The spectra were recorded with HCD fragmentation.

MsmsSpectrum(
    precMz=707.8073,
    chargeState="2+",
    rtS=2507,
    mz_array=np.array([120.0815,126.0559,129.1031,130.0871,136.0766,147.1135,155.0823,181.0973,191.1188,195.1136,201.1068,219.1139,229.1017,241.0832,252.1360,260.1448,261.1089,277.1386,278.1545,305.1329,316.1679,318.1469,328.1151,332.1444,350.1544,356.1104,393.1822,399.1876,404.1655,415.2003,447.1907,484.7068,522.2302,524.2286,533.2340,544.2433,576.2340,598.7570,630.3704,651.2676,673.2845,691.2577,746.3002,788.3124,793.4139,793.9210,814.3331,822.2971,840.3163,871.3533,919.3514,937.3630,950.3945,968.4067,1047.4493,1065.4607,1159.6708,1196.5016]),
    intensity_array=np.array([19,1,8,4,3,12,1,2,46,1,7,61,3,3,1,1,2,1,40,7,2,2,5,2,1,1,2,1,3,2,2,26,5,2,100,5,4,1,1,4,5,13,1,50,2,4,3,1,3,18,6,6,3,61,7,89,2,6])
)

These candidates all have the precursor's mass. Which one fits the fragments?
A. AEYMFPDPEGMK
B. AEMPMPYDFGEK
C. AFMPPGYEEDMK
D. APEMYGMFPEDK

AFMPPGYEEDMK, choice C. Matched b and y ions by option: 2 for A, 1 for B, 15 for C and 1 for D.

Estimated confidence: 99%
Ion assignments: 533.23 y(9) 2+ | 1065.46 y(9) | 968.41 y(8) | 219.11 b(2) | 191.12 a(2) | 278.15 y(2) | 484.71 y(8) 2+ | 120.08 F immonium | 871.35 y(7) | 691.26 internal PGYEED | 147.11 y(1) | 129.10 y(1)-H2O | 1047.45 y(9)-H2O | 201.11 internal MP-CO | 1196.50 y(10) | 673.28 internal PPGYEE | 544.24 internal PPGYE | 522.23 y(4) | 130.09 y(1)-NH3 | 576.23 internal PGYEE | 651.27 y(5) | 229.10 internal MP | 136.08 Y immonium | 950.39 y(8)-H2O | 814.33 y(6) | 332.14 b(3)-H2O | 393.18 y(3) | 415.20 internal PPGY | 447.19 internal PGYE | 524.23 y(9)-H2O 2+ | 318.15 internal PGY | 350.15 b(3) | 598.76 y(10) 2+ | 155.08 internal PG | 260.14 y(2)-H2O | 195.11 internal PP | 252.14 internal PPG